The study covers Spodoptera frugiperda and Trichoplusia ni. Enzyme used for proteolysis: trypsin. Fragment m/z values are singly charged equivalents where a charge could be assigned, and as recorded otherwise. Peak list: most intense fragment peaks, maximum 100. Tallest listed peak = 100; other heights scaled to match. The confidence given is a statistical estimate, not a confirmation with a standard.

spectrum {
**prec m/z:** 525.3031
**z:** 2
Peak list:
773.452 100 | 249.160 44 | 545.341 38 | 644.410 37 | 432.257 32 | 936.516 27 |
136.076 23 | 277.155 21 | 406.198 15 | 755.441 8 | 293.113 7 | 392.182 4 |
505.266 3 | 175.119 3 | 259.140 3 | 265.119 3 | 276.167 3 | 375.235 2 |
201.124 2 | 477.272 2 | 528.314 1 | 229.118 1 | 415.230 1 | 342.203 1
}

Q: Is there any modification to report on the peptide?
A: No modifications to list.

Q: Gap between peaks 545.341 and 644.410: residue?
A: The observed gap, 99.069, agrees with the residue mass of valine (V), 99.068.

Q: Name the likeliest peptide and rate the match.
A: LYEVLGVTR, probability 99%

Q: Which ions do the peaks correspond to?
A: 136.076 (imm(Y)), 175.119 (y1), 201.124 (VT internal), 229.118 (EV internal), 249.160 (a2), 265.119 (YE-CO internal), 276.167 (y2), 277.155 (b2), 293.113 (YE internal), 342.203 (EVL internal), 375.235 (y3), 392.182 (YEV internal), 406.198 (b3), 415.230 (y4-NH3), 432.257 (y4), 477.272 (a4), 505.266 (b4), 528.314 (y5-NH3), 545.341 (y5), 644.410 (y6), 755.441 (y7-H2O), 773.452 (y7), 936.516 (y8)